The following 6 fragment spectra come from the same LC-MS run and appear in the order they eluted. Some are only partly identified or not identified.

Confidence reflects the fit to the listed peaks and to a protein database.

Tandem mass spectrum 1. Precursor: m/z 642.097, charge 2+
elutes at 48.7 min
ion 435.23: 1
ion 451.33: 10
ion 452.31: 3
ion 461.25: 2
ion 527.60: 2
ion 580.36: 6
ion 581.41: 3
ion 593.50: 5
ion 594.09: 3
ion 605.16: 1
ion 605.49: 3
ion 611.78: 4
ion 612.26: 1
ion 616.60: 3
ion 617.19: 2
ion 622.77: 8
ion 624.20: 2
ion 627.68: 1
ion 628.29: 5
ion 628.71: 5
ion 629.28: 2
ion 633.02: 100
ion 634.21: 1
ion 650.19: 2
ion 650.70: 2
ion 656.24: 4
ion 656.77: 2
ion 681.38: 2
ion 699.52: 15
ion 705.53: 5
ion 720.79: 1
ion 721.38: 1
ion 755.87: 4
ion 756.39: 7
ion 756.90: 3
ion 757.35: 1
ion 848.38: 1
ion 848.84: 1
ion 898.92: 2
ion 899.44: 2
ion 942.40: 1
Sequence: unassigned

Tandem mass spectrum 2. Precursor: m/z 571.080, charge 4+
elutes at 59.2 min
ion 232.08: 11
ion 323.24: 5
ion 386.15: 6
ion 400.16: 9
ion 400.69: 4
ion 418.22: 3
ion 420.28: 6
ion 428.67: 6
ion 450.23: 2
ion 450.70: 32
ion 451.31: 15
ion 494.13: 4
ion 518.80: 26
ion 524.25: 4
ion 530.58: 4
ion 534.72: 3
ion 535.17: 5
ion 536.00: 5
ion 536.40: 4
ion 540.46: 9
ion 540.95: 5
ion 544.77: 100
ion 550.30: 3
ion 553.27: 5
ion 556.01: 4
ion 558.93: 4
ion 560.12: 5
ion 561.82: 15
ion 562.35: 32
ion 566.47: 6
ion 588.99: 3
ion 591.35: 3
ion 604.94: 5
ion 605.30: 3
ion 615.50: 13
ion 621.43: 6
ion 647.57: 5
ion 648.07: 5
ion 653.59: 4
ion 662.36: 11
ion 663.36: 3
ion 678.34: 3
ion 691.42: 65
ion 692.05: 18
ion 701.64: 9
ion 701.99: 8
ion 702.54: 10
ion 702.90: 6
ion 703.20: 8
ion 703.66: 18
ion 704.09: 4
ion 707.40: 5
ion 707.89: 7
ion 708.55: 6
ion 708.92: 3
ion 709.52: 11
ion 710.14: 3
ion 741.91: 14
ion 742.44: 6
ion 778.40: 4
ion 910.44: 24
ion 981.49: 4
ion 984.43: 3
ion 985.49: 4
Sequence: no reliable match

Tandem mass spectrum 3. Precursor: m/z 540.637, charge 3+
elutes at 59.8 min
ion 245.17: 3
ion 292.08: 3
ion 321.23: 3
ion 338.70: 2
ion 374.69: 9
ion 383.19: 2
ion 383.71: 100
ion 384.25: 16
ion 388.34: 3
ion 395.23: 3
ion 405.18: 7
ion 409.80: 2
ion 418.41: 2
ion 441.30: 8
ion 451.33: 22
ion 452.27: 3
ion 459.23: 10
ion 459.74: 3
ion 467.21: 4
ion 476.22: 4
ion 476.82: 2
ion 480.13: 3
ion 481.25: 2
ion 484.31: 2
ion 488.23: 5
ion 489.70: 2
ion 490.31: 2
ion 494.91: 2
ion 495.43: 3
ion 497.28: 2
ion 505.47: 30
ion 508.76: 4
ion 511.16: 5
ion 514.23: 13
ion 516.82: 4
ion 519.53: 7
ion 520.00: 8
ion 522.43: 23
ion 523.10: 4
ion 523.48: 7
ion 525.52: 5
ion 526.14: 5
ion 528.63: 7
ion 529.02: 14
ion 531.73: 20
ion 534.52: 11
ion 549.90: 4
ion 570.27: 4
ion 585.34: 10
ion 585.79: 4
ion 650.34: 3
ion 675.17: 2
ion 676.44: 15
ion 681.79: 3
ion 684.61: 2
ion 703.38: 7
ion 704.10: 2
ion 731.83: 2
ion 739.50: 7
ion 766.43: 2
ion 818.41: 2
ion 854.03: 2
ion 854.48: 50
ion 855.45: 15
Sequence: [TMTpro]-GLTYDPM[Oxidation]AK[TMTpro], probability 0.70; alternatively other, probability 0.30
Fragment assignments: y4(2+) = 383.71, b5 = 854.48, y2-NH3 = 505.47, y2 = 522.43, y1 = 451.33, b5+i = 855.45, b8(2+) = 585.34, y5(2+) = 441.30, b4 = 739.50, y1+i = 452.27

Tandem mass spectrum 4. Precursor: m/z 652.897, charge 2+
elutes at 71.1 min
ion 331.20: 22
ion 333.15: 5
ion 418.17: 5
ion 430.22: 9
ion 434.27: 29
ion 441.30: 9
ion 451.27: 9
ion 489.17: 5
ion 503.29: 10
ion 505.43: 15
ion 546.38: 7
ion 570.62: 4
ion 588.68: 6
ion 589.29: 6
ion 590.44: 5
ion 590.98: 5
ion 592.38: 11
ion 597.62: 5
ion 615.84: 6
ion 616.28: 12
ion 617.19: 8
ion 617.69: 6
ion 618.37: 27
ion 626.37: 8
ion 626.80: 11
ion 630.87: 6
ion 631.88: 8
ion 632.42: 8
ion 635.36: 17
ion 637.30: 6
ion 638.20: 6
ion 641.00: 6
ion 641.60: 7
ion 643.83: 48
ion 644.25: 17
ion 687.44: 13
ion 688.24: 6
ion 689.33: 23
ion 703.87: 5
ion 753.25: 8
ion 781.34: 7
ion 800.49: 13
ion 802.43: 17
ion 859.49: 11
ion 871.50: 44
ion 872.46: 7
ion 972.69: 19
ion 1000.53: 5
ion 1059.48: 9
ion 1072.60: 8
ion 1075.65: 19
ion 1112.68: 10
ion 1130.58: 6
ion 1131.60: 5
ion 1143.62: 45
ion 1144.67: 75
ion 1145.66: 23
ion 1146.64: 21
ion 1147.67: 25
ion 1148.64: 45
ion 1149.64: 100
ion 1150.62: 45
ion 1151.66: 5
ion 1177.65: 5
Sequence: [TMTpro]-EALALGLSAR, probability 0.90
PTMs: a TMTpro tag on the N-terminus
Calculated mass: 1303.7784 Da
Residues whose order the peaks leave open: none
Fragment assignments: precursor-H2O(2+) = 643.83, y9 = 871.50, b1 = 434.27, b3 = 618.37, b4 = 689.33, b7 = 972.69, b5 = 802.43, b2 = 505.43, y7 = 687.44, y8 = 800.49, y6 = 616.28, b6 = 859.49, b9-H2O = 1112.68, y5 = 503.29, b8 = 1059.48, y9+i = 872.46, b9 = 1130.58, y7+i = 688.24, y3 = 333.15, b9+i = 1131.60

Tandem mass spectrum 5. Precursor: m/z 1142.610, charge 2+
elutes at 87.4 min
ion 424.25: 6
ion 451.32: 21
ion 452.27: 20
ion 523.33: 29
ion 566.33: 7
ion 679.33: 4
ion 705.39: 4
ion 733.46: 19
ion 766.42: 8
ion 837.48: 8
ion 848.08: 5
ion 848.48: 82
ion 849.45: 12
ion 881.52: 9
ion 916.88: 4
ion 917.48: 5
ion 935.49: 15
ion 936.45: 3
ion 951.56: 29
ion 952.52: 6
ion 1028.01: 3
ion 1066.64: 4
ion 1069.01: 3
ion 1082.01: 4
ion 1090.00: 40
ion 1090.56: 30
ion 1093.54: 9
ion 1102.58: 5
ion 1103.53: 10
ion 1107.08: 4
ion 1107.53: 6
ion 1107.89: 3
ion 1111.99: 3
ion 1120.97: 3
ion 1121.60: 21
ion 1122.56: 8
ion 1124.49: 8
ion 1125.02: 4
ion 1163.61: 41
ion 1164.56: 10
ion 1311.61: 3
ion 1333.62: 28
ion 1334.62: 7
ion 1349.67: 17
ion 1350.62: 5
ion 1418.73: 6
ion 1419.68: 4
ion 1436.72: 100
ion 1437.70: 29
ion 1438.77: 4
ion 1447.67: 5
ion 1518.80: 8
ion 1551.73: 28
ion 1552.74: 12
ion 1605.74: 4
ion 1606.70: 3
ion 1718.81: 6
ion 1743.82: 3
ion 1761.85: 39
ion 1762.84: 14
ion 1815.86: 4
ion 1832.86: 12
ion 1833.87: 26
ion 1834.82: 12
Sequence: no peptide assigned

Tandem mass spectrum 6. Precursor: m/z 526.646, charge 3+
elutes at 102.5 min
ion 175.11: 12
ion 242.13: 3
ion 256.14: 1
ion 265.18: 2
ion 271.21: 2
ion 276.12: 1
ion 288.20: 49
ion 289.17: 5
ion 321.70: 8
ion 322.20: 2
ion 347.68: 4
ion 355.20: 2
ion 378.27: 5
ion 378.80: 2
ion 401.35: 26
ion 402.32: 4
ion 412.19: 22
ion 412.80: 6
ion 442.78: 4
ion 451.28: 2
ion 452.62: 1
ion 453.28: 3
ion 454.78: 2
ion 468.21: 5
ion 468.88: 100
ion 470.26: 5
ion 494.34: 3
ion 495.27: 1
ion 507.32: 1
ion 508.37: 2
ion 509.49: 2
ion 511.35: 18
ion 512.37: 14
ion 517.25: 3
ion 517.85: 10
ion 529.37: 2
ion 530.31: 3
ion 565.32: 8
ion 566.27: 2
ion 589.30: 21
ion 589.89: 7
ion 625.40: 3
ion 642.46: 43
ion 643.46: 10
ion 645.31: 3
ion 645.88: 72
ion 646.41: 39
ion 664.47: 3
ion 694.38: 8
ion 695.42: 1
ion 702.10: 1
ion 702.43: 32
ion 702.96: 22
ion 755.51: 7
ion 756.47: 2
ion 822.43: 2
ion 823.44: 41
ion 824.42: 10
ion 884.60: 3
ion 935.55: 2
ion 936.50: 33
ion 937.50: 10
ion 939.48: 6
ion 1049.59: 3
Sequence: not identified

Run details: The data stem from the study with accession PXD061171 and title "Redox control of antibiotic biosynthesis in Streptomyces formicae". The sample derives from Streptomyces formicae. Sample details: material: whole-cell biomass; medium: SFM agar; time: 5 days growth. Enzyme used for proteolysis: trypsin. Recorded with CID fragmentation (instrument: Orbitrap Eclipse). Low-resolution MS/MS; allow 0.5 m/z on fragment masses.